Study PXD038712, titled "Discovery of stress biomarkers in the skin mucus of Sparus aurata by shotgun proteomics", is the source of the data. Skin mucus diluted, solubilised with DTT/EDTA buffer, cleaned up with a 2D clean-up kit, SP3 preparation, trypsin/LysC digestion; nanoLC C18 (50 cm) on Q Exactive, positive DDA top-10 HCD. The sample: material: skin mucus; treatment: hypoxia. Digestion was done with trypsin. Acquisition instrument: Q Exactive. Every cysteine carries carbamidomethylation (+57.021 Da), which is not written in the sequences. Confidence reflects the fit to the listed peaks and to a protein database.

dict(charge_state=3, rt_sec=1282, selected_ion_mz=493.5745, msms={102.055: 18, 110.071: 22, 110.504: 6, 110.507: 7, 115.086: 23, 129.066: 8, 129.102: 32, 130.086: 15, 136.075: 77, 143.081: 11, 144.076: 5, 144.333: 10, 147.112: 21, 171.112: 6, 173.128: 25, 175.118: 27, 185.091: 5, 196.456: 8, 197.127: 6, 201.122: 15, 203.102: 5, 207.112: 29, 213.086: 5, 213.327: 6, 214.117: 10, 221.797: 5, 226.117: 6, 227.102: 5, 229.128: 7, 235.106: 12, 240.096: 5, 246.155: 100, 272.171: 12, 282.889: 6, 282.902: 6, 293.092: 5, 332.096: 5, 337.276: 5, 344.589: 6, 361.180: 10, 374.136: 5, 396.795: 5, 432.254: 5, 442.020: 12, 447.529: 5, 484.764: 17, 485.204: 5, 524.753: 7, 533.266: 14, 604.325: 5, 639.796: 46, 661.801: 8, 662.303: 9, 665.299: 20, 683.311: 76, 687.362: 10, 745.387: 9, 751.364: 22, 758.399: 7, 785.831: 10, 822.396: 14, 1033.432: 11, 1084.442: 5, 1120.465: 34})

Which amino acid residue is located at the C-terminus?
R, that is, arginine.

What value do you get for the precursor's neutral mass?
First m/z − 1.00728, then × 3: 1477.702 Da.

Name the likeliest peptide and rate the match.
LSTERTEEATDAR
Assignment confidence: confident

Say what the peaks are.
102.055 imm(E), 173.128 a2, 175.118 y1, 201.122 b2, 229.128 y2-NH3, 246.155 y2, 361.180 y3, 524.753 y9^2, 533.266 y5, 639.796 y11^2, 662.303 y6, 683.311 y12^2

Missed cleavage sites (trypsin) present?
No cut occurred after R5, so the count is 1.

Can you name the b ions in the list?
b2.

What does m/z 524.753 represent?
mz=524.753; ion=y9^2; description=the last 9 residues (RTEEATDAR), charge 2+